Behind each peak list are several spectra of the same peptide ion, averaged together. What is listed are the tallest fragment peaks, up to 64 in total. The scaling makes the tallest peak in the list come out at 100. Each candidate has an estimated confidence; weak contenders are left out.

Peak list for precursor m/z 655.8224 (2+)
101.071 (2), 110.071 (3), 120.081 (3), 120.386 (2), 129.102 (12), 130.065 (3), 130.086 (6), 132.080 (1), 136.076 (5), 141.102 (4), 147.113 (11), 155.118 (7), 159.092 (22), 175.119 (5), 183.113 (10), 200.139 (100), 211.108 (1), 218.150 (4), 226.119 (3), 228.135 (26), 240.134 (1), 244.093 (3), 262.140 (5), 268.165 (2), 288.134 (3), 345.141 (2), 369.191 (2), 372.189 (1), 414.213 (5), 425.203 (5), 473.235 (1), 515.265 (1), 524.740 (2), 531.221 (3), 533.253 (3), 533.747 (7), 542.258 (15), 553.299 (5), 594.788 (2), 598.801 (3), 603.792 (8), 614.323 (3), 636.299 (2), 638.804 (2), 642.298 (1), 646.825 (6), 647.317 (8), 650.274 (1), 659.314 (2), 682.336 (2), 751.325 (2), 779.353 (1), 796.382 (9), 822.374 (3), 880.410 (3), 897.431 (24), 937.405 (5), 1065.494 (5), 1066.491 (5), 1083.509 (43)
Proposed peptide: NIWTNEKYDK (0.99)
Theoretical neutral mass: 1309.6303 Da; Explained intensity: 77%; Order not shown by the fragments: none
Peak labels: 147.113 is y1, 262.140 is y2, 425.203 is y3, 553.299 is y4, 682.336 is y5, 796.382 is y6, 897.431 is y7, 1083.509 is y8, 542.258 is y8^2, 598.801 is y9^2, 228.135 is b2, 414.213 is b3, 515.265 is b4, 129.102 is y1-18, 130.086 is y1-17, 779.353 is y6-17, 880.410 is y7-17, 1065.494 is y8-18, 1066.491 is y8-17, 533.253 is y8-18^2, 533.747 is y8-17^2, 211.108 is b2-17, 200.139 is a2, 244.093 is internal NE, 288.134 is internal WT, 345.141 is internal TNE, 372.189 is internal NEK, 473.235 is internal TNEK, 531.221 is internal WTNE, 136.076 is immonium Y, 159.092 is immonium W

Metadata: Organism of origin: Escherichia coli. These are HCD spectra.